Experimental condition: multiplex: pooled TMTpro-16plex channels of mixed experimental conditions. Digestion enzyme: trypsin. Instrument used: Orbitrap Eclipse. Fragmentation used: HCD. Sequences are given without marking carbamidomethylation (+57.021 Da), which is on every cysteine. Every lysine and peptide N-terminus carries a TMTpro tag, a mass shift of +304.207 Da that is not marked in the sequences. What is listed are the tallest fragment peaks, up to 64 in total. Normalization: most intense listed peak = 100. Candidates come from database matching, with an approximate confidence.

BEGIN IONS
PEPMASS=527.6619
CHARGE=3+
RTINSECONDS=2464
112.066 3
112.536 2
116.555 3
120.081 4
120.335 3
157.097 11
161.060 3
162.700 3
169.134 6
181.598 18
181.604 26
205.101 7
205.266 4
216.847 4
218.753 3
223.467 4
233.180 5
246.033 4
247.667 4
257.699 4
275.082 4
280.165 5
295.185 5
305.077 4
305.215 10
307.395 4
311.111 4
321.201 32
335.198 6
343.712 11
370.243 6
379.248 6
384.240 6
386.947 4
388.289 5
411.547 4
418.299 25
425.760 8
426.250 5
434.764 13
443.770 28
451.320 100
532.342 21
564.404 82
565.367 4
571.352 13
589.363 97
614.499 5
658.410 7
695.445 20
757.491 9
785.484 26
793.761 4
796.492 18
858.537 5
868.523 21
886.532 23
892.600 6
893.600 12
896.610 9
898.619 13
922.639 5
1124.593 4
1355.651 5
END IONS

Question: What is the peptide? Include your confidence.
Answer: LNGPVTMLK
Est. probability: 99%

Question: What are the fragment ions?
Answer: tag ion = 305.215, b1 = 418.299, y1 = 451.320, b2 = 532.342, y2 = 564.404, b3-H2O = 571.352, b3 = 589.363, y3 = 695.445, a5 = 757.491, b5 = 785.484, y4 = 796.492, a6 = 858.537, b6-H2O = 868.523, b6 = 886.532

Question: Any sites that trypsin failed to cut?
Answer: No.

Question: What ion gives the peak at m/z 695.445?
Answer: m/z 695.445 is identified as y3, representing the last 3 residues (MLK), charge 1+.

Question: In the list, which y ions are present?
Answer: y1, y2, y3 and y4.